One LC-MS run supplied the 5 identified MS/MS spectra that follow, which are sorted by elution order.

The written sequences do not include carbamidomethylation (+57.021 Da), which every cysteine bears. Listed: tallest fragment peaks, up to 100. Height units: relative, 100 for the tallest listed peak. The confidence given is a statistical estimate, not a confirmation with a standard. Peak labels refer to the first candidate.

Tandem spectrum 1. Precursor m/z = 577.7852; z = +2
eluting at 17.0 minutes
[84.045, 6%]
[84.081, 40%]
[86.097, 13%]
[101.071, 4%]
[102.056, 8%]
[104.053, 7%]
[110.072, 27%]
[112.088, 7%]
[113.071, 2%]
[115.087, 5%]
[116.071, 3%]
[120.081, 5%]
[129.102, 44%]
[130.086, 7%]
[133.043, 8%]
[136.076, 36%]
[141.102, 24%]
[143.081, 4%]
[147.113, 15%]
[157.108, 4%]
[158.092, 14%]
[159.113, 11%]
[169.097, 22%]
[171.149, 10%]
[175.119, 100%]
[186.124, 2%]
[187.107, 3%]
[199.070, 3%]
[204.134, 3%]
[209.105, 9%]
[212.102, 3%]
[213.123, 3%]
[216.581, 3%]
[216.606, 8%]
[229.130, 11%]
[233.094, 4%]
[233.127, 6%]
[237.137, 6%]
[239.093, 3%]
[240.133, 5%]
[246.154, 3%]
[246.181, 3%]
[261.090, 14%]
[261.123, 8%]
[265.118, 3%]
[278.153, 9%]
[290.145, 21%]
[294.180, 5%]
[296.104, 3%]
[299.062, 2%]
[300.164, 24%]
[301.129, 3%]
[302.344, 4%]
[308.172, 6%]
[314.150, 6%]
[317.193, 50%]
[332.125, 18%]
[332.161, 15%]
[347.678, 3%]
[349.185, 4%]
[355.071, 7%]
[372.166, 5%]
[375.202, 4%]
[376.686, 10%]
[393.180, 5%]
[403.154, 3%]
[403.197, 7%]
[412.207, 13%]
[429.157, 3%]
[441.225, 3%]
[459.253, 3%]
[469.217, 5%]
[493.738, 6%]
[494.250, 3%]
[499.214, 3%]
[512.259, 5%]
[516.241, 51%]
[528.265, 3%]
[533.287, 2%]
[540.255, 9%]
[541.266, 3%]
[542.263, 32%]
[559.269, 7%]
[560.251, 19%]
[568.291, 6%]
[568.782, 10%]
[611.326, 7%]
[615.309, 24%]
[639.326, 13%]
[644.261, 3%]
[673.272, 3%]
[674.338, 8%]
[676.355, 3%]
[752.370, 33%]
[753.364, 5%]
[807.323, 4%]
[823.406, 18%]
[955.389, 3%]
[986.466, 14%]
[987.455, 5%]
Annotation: 175.12 (y(1) +R), 290.15 (y(2) +D), 516.24 (y(4) +PE), 615.31 (y(5) +V), 752.37 (y(6) +H), 376.69 (y(6)(2+)), 823.41 (y(7) +A), 412.21 (y(7)(2+)), 986.47 (y(8) +Y), 493.74 (y(8)(2+)), 542.26 (y(9)(2+) +P), 169.10 (b(2) +AP), 332.16 (b(3) +Y), 403.20 (b(4) +A), 540.26 (b(5) +H), 639.33 (b(6) +V), 157.11 (y(1)-H2O), 158.09 (y(1)-NH3), 499.21 (y(4)-NH3), 314.15 (b(3)-H2O), 141.10 (a(2)), 375.20 (a(4)), 512.26 (a(5)), 611.33 (a(6)), 568.78 (prec-H2O(2+)), 209.11 (int AH), 233.13 (int PY-CO), 237.14 (int HV), 261.12 (int PY), 308.17 (int AHV), 372.17 (int YAH), 469.22 (int PYAH), 568.29 (int PYAHV), 84.05 (immonium E-H2O), 102.06 (immonium E), 110.07 (immonium H), 112.09 (immonium R-NH3), 136.08 (immonium Y)
ID: APYAHVPEDR
Reliability: very high
Error: +3.7 ppm | Bonds covered: 8 of 9 | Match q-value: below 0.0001 | Precursor neutral mass: 1153.556 Da

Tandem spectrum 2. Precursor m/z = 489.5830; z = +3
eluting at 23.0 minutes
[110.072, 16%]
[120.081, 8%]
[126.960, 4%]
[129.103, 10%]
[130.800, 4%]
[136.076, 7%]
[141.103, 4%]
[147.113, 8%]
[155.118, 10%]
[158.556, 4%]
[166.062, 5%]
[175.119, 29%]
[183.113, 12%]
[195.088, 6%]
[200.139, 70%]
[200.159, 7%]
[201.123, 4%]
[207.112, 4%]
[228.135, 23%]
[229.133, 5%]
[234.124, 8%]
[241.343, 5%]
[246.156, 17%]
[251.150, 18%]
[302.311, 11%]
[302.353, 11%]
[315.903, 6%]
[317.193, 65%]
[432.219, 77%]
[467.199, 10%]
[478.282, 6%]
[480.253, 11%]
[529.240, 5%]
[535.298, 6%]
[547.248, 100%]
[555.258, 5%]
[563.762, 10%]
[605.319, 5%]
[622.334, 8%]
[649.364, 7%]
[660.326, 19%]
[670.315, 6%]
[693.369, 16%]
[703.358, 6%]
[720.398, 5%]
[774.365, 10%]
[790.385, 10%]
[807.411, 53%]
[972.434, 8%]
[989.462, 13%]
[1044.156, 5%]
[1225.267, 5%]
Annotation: 175.12 (y(1) +R), 246.16 (y(2) +A), 317.19 (y(3) +A), 432.22 (y(4) +D), 547.25 (y(5) +D), 660.33 (y(6) +L), 774.37 (y(7) +N), 989.46 (y(10) +GSA), 563.76 (y(11)(2+) +H), 228.14 (b(2) +NI), 478.28 (b(4) +IH), 535.30 (b(5) +G), 622.33 (b(6) +S), 693.37 (b(7) +A), 807.41 (b(8) +N), 229.13 (y(2)-NH3), 529.24 (y(5)-H2O), 972.43 (y(10)-NH3), 555.26 (y(11)-NH3(2+)), 790.39 (b(8)-NH3), 200.14 (a(2)), 195.09 (int HG), 251.15 (int IH), 110.07 (immonium H)
ID: NIIHGSANLDDAAR
Reliability: very high
Error: -0.1 ppm | Bonds covered: 12 of 13 | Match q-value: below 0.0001 | Precursor neutral mass: 1465.727 Da

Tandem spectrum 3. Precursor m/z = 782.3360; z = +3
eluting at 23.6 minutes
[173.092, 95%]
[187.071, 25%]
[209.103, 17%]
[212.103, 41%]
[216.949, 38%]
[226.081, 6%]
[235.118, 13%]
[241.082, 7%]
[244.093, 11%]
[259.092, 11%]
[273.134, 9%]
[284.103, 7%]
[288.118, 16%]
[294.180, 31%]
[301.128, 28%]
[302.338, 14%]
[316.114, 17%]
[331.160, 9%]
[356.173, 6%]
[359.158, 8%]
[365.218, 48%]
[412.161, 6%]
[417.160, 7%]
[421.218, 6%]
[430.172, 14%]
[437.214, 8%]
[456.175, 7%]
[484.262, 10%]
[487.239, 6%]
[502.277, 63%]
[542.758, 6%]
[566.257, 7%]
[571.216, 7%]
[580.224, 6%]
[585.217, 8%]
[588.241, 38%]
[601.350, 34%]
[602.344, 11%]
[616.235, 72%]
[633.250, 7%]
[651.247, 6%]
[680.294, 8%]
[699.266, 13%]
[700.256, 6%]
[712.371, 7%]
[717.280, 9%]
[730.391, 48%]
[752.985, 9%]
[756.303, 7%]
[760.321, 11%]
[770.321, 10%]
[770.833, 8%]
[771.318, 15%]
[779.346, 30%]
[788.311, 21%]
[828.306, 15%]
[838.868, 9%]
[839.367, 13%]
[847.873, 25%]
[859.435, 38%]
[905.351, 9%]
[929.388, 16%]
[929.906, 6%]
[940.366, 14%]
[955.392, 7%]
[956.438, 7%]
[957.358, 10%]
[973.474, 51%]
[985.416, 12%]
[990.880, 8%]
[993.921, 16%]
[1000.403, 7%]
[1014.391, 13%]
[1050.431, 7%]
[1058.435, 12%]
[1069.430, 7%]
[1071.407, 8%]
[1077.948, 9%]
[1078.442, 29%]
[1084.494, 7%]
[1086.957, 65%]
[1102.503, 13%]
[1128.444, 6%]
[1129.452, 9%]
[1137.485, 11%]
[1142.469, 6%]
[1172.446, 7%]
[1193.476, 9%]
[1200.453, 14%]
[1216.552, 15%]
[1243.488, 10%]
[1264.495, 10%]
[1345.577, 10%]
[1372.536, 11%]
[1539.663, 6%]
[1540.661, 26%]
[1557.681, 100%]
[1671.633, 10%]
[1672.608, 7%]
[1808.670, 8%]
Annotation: 294.18 (y(2) +FK), 365.22 (y(3) +A), 502.28 (y(4) +H), 601.35 (y(5) +V), 730.39 (y(6) +E), 859.44 (y(7) +E), 973.47 (y(8) +N), 487.24 (y(8)(2+)), 1102.50 (y(9) +E), 1216.55 (y(10) +N), 1345.58 (y(11) +E), 1557.68 (y(13) +PD), 779.35 (y(13)(2+)), 847.87 (y(14)(2+) +H), 929.39 (y(15)(2+) +Y), 993.92 (y(16)(2+) +E), 1058.44 (y(17)(2+) +E), 1086.96 (y(18)(2+) +G), 1137.49 (y(19)(2+) +T), 173.09 (b(2) +AT), 359.16 (b(4) +GE), 788.31 (b(7) +EYH), 1000.40 (b(9) +PD), 1129.45 (b(10) +E), 1243.49 (b(11) +N), 1372.54 (b(12) +E), 990.88 (b(17)(2+)), 712.37 (y(6)-H2O), 421.22 (y(7)-H2O(2+)), 956.44 (y(8)-NH3), 1084.49 (y(9)-H2O), 542.76 (y(9)-H2O(2+)), 1539.66 (y(13)-H2O), 1540.66 (y(13)-NH3), 770.83 (y(13)-NH3(2+)), 838.87 (y(14)-H2O(2+)), 839.37 (y(14)-NH3(2+)), 985.42 (y(16)-NH3(2+)), 1077.95 (y(18)-H2O(2+)), 1078.44 (y(18)-NH3(2+)), 212.10 (b(3)-H2O), 633.25 (b(6)-H2O), 770.32 (b(7)-H2O), 331.16 (a(4)), 760.32 (a(7)), 187.07 (int GE), 209.10 (int HA), 226.08 (int EN-H2O), 235.12 (int HP), 241.08 (int EE-H2O), 244.09 (int EN), 259.09 (int EE), 273.13 (int YH-CO), 288.12 (int TGE), 301.13 (int YH), 316.11 (int GEE), 356.17 (int HAF), 412.16 (int EYH-H2O), 417.16 (int TGEE), 430.17 (int EYH), 437.21 (int EVHA), 456.18 (int PDEN), 585.22 (int PDENE)
ID: ATGEEYHPDENENEEVHAFK
Reliability: very high
Error: -0.8 ppm | Bonds covered: 17 of 19 | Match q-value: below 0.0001 | Precursor neutral mass: 2343.986 Da

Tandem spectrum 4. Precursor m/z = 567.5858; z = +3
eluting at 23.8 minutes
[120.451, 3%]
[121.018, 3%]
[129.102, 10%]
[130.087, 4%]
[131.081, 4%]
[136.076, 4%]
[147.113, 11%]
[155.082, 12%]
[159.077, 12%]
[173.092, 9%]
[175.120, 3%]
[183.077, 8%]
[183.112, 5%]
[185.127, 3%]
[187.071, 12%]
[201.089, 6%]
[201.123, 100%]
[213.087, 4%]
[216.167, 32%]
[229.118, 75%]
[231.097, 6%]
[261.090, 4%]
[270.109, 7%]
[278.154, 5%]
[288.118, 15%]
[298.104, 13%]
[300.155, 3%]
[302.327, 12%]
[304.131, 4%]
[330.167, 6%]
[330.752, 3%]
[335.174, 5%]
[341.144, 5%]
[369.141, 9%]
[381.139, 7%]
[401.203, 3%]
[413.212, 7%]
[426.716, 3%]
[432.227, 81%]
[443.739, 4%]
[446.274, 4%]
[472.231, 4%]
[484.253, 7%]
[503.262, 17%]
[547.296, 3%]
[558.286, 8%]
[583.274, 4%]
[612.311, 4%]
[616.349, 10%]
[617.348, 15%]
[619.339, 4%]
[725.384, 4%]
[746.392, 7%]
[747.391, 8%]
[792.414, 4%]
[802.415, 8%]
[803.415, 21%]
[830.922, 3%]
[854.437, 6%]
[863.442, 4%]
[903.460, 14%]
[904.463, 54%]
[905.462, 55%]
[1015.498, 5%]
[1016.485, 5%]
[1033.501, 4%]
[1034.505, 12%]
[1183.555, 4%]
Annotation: 147.11 (y(1) +K), 413.21 (y(3) +HE), 484.25 (y(4) +A), 612.31 (y(5) +Q), 725.38 (y(6) +I), 854.44 (y(7) +E), 1183.56 (y(10) +EAE), 201.09 (b(2) +EA), 129.10 (y(1)-H2O), 130.09 (y(1)-NH3), 583.27 (y(10)-H2O(2+)), 183.08 (b(2)-H2O), 298.10 (b(3)-H2O), 369.14 (b(4)-H2O), 173.09 (a(2)), 288.12 (a(3))
ID: EADAMEAEEIQAHEK
Reliability: high
Error: -0.2 ppm | Bonds covered: 8 of 14 | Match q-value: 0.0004 | Precursor neutral mass: 1699.736 Da
Another precursor seems to contribute: VETGELAPGMK, charge 2, m/z 566.29; its peaks: 229.12 (b(2)), 278.15 (y(2)), 330.17 (b(3)), 335.17 (y(3)), 432.23 (y(4)), 503.26 (y(5)), 616.35 (y(6)), 802.42 (y(8)), 903.46 (y(9))

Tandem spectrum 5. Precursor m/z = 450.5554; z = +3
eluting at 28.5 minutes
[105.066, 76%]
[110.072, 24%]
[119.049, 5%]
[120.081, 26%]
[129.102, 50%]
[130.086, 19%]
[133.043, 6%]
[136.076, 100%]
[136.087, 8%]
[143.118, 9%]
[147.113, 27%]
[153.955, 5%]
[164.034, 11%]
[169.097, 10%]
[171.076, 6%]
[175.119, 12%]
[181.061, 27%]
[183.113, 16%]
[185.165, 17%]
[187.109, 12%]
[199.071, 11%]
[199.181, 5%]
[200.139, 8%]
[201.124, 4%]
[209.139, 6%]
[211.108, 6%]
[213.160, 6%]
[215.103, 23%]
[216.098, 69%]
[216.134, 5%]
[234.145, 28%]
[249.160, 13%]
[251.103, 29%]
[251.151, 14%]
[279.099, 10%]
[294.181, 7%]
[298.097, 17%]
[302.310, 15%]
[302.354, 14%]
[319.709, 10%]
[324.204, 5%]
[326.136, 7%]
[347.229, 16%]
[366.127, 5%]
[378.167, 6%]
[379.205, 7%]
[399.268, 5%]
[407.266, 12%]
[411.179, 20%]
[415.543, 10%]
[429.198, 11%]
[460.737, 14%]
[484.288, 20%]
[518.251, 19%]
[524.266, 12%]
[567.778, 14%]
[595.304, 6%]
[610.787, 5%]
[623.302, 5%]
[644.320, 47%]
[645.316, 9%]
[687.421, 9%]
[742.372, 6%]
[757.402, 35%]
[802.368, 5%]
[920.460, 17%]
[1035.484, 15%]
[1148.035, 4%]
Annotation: 147.11 (y(1) +K), 234.15 (y(2) +S), 347.23 (y(3) +L), 484.29 (y(4) +H), 644.32 (y(5) +C), 757.40 (y(6) +L), 379.21 (y(6)(2+)), 920.46 (y(7) +Y), 460.74 (y(7)(2+)), 518.25 (y(8)(2+) +D), 216.10 (b(2) +SQ), 129.10 (y(1)-H2O), 130.09 (y(1)-NH3), 216.13 (y(2)-H2O), 623.30 (y(10)-NH3(2+)), 199.07 (b(2)-NH3), 183.11 (int LS-H2O), 187.11 (int VD-CO), 201.12 (int LS), 215.10 (int VD), 251.10 (int DY-CO), 251.15 (int HL), 279.10 (int DY), 298.10 (int CH), 378.17 (int VDY), 411.18 (int LCH), 524.27 (int LCHL), 110.07 (immonium H), 133.04 (immonium C(cam)), 136.08 (immonium Y)
ID: SQVDYLCHLSK
Reliability: very high
Error: -0.1 ppm | Bonds covered: 9 of 10 | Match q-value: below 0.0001 | Precursor neutral mass: 1348.644 Da

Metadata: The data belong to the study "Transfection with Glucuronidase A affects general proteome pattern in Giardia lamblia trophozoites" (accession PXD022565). The biological source of the sample is Giardia duodenalis assemblage B. The study tests how stable transfection with a plasmid expressing a foreign gene (E. coli glucuronidase A, GusA, with a puromycin resistance marker) changes the whole proteome of Giardia lamblia WBC6 trophozoites. Untransfected and GusA-transfected trophozoites were compared by label-free shotgun proteomics with three biological replicates each and three repeat injections. The sample: strain: WBC6; material: trophozoites; genotype: wild type (untransfected); medium: modified TYI-S-33. Digestion enzyme: trypsin. Instrument used: Q Exactive HF. Fragmentation used: HCD.